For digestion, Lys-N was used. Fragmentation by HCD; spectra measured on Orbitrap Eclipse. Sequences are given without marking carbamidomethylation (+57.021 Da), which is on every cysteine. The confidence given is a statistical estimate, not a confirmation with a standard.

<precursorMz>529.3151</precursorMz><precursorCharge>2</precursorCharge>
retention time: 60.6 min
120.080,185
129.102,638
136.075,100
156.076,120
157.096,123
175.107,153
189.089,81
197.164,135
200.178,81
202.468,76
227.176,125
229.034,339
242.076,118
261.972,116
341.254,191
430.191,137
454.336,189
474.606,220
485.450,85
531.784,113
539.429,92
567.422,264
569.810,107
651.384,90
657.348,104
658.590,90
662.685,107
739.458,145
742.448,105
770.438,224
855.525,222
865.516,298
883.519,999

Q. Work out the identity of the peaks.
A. 175.107: y2; 341.254: b3; 454.336: b4; 567.422: b5; 739.458: b7; 883.519: b9; 157.096: y2-H2O; 865.516: b9-H2O; 200.178: a2; 855.525: a9

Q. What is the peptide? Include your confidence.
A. KVIILGDSGVG
Posterior probability: 99%

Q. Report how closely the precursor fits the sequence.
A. Theoretical m/z = 529.3162, thus error = -2.1 ppm.